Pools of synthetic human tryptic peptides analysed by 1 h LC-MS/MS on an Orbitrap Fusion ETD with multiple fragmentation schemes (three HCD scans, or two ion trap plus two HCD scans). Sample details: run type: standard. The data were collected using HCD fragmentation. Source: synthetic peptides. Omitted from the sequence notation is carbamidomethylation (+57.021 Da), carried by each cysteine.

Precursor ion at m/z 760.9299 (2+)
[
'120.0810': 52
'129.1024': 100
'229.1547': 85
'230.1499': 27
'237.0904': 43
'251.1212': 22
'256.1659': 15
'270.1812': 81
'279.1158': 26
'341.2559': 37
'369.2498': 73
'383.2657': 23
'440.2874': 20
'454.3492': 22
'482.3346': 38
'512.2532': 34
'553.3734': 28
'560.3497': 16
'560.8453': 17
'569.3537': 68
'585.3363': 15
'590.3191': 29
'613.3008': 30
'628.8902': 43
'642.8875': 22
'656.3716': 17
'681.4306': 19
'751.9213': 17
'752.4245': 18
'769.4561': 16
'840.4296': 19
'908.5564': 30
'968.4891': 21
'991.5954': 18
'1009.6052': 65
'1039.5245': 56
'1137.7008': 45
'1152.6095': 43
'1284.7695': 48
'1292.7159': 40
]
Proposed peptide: LGVVLAQNLTKFMS
ID confidence: 99%
Error: +1.3 ppm
Intensity explained: 73%
Bonds covered: 9 of 13
Peak assignments: 237.09: y2+ +MS | 512.25: y4+ +KF | 613.30: y5+ +T | 840.43: y7+ +NL | 968.49: y8+ +Q | 1039.52: y9+ +A | 1152.61: y10+ +L | 270.18: b3+ +LGV | 369.25: b4+ +V | 482.33: b5+ +L | 553.37: b6+ +A | 681.43: b7+ +Q | 908.56: b9+ +NL | 1009.61: b10+ +T | 1137.70: b11+ +K | 569.35: b11++ | 1284.77: b12+ +F | 642.89: b12++ | 991.60: b10-H2O+ | 560.35: b11-H2O++ | 560.85: b11-NH3++ | 341.26: a4+ | 751.92: precursor-H2O++ | 230.15: internal TK | 251.12: internal FM-CO | 256.17: internal GVV | 279.12: internal FM | 383.27: internal VVLA | 120.08: immonium F | 752.42: precursor-H2O++ isotope